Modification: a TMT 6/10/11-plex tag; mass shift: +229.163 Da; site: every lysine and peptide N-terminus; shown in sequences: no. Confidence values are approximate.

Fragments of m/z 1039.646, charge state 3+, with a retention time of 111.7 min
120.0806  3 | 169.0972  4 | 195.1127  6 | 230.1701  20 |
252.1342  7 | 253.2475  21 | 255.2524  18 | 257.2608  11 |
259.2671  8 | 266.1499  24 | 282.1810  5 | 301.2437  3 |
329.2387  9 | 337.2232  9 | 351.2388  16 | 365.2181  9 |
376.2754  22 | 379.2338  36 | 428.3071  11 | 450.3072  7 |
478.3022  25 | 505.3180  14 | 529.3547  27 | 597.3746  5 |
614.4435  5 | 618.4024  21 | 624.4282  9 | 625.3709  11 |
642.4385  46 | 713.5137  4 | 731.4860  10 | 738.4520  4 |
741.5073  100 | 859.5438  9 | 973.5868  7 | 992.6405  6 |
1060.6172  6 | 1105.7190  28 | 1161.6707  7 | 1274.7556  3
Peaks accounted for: 120.0806 immonium F, 169.0972 internal-PA, 195.1127 internal-PP, 230.1701 whole tag, 252.1342 internal-PPG, 266.1499 internal-PPA, 282.1810 internal-PAI, 301.2437 a1, 329.2387 b1, 365.2181 internal-PPGI, 376.2754 y1, 379.2338 internal-IPPA, 428.3071 b2, 478.3022 internal-PPAIV, 505.3180 y2, 529.3547 b3, 614.4435 a4, 618.4024 y3, 624.4282 b4-H2O, 625.3709 internal-PPAIVF, 642.4385 b4, 713.5137 a5, 731.4860 y4, 741.5073 b5, 859.5438 y6, 973.5868 y7, 992.6405 b8, 1060.6172 y8, 1105.7190 b9, 1161.6707 y9, 1274.7556 y10
Putative IDs:
- VVTIVPPGIPPAIVFILTSNGAILEK (0.99)
Formula: C143[13C]8H252N30[15N]2O37 | Theoretical neutral mass: 3115.9030 Da | Cleavages seen: 16 of 25 | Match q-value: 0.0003 | Protein: Enoyl reductase (ER) domain-containing protein (KIW84_034988, A0A9D4XZV7) | Precursor neutral mass: 3115.916 Da | Order taken from the database: P6-G8, P10-I16, G21-A22

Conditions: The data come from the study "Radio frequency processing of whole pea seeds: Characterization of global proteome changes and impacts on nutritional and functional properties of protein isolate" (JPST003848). The sample was obtained from Lathyrus oleraceus subsp. oleraceus. Recorded for this sample: material: seed protein isolate. Proteolysis: trypsin. Which instrument? Q Exactive.